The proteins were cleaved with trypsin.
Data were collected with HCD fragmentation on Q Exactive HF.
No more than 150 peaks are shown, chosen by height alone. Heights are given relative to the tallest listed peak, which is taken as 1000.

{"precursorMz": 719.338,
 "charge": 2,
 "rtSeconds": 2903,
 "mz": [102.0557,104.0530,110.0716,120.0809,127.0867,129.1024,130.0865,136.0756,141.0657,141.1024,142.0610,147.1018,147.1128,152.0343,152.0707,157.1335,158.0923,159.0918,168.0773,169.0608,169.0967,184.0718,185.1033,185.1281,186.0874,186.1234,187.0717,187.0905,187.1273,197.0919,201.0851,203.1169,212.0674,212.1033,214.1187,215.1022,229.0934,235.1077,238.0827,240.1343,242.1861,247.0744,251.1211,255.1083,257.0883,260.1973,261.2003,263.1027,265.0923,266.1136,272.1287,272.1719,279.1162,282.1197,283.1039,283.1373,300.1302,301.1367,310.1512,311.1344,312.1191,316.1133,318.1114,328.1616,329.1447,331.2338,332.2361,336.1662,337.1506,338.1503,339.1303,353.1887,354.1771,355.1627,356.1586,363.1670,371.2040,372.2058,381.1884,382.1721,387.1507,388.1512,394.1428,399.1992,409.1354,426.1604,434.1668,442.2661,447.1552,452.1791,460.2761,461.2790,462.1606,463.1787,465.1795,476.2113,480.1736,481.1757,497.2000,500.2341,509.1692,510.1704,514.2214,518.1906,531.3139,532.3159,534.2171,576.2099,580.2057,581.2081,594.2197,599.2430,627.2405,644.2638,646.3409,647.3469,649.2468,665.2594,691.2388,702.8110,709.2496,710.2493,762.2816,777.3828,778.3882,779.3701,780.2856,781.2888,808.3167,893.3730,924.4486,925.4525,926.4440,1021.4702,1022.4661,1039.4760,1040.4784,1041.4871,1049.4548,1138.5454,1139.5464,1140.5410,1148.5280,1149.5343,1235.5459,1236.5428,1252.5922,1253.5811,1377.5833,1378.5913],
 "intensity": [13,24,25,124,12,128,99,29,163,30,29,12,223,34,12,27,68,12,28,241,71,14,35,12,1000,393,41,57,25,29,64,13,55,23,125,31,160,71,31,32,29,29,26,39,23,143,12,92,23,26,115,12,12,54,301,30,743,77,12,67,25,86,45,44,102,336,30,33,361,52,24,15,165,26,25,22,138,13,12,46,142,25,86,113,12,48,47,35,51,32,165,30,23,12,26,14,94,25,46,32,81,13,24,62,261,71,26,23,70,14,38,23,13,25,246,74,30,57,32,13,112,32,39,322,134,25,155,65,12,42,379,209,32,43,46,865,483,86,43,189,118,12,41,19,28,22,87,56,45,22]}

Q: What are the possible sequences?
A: ANNVDFMDAEALK
Match confidence: 99%

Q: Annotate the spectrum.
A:
186.09: b2
1039.48: y9
300.13: b3
1040.48: y9 isotope
186.12: int. NV-28
924.45: y8
331.23: y3
777.38: y7
283.10: b3-17
531.31: y5
646.34: y6
169.06: b2-17
147.11: y1
925.45: y8 isotope
1138.55: y10
460.28: y4
229.09: int. NN
260.20: y2
387.15: int. DAEA
371.20: a4
778.39: y7 isotope
129.10: y1-18
214.12: int. NV
120.08: F immonium
1139.55: y10 isotope
399.20: b4
329.14: int. NVD
130.09: y1-17
263.10: int. DF
1252.59: y11
1041.49: y9 2nd isotope
394.14: int. DFM
316.11: int. DAE
509.17: int. DFMD
301.14: b3 isotope
647.35: y6 isotope
235.11: int. DF-28
532.32: y5 isotope
158.09: a2
201.09: int. AE
187.09: b2 isotope
282.12: b3-18
447.16: int. MDAE
382.17: b4-17
1022.47: y9-18 isotope
497.20: b5-17
318.11: int. MDA
328.16: int. NNV
1021.47: y9-18
187.07: int. DA
442.27: y4-18
215.10: int. VD
461.28: y4 isotope
332.24: y3 isotope
247.07: int. MD
242.19: y2-18
168.08: b2-18
157.13: int. AL-28
251.12: int. FM-28
465.18: int. FMDA
644.26: b6-17
388.15: int. DAEA isotope
187.13: int. NV-28 isotope
104.05: M immonium
514.22: b5
476.21: int. NVDF
510.17: int. DFMD isotope
102.06: E immonium
372.21: a4 isotope
185.13: int. AL
261.20: y2 isotope
381.19: b4-18
1140.54: y10 2nd isotope
279.12: int. FM

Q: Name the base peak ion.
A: m/z: 186.0874 | Ion: b2 | Description: the first 2 residues (AN), charge 1+

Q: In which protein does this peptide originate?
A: Large ribosomal subunit protein uL1 (RpL10Ab, Q9VTP4), residues 79 to 91.

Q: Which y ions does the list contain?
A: y1, y2, y3, y4, y5, y6, y7, y8, y9, y10 and y11.